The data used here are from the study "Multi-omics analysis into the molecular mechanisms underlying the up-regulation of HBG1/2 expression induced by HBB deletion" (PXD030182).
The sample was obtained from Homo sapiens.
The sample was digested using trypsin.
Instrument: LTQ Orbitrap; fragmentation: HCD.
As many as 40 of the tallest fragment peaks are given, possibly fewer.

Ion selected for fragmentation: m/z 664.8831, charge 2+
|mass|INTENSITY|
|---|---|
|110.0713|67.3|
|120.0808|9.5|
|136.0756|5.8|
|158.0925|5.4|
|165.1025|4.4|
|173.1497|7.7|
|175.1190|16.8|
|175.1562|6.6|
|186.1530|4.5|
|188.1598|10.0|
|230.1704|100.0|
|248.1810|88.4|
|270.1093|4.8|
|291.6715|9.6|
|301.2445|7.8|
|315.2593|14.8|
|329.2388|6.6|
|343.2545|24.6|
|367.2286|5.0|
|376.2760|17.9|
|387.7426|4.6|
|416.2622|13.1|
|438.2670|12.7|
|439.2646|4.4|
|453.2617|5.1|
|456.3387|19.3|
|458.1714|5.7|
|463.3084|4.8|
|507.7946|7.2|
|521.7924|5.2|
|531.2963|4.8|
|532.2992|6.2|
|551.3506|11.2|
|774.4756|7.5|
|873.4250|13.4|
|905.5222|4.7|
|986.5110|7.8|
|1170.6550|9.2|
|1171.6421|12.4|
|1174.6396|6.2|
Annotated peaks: 175.1190 -> y1 +R | 416.2622 -> y3 +QI | 873.4250 -> y7 | 986.5110 -> y8 +L | 343.2545 -> b1 +[TMT6plex]-L | 456.3387 -> b2 +L | 158.0925 -> y1-NH3 | 315.2593 -> a1 | 458.1714 -> int PMND | 230.1704 -> intact tag
Proposed peptides: {"[TMT6plex]-LLPMNDQIR": "99%"}
Theoretical neutral mass: 1327.7485 Da; Mass error: +2.4 ppm; Share of listed intensity explained: 38%; Bond coverage: 4 of 8; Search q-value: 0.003; Neutral mass: 1327.752 Da; Order not fixed by the main ion series: P3-D6, Q7-I8